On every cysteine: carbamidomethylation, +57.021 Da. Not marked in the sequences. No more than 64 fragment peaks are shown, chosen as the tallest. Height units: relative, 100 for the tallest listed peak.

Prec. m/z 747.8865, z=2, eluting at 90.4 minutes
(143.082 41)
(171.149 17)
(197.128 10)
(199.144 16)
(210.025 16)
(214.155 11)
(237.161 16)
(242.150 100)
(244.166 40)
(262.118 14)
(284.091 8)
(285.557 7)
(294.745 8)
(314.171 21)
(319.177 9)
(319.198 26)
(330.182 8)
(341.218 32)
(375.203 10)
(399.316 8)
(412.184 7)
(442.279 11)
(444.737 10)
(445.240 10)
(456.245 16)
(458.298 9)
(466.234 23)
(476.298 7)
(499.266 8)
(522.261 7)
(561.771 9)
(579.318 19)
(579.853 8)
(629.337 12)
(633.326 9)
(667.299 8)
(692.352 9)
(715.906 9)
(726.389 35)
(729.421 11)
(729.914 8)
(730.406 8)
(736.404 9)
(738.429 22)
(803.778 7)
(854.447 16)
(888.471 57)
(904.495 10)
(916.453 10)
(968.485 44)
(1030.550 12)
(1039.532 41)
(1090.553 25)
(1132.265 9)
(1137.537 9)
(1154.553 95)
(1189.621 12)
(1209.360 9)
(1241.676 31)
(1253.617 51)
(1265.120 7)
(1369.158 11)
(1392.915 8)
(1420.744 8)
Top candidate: [+43.0058]-VVVDANQFLM[+15.9949]ATK
Certainty: 90%
Alternative assignments: none close
PTMs: carbamylation on the N-terminus and oxidation on M10
Molecular formula: C65H107N17O21S
Theoretical neutral mass: 1493.7548 Da
Intensity explained: 56%
Backbone bonds with an ion: 10 of 12
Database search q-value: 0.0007
Protein match: Beta sliding clamp (dnaN, A0A916KMT6)
Position in protein: 260-272
Neutral mass: 1493.758 Da
Assignments:
  319.198 y3
  466.234 y4
  579.318 y5
  726.389 y6
  854.447 y7
  968.485 y8
  1039.532 y9
  1154.553 y10
  1253.617 y11
  143.082 b1
  242.150 b2
  341.218 b3
  456.245 b4
  916.453 b8
  904.495 y8-CH4SO
  1090.553 y10-CH4SO
  1189.621 y11-CH4SO
  214.155 a2
  171.149 int. VV-CO
  199.144 int. VV
  314.171 int. VVD

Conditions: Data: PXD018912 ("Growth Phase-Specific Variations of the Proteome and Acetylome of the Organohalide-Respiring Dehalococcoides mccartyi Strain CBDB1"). The biological source of the sample is Dehalococcoides mccartyi CBDB1. The study examines how the proteome and the lysine acetylome of the organohalide-respiring bacterium Dehalococcoides mccartyi strain CBDB1 change across growth phases when it grows on 1,2,3-trichlorobenzene. Triplicate cultures were harvested in exponential and stationary phase. A second experiment also covered the inoculum and a control culture without electron acceptor, alongside transcript quantification of reductive dehalogenase genes. Recorded for this sample: strain: CBDB1; material: cells; medium: carbonate-buffered synthetic medium with acetate, hydrogen and 1,2,3-trichlorobenzene. Protease: trypsin.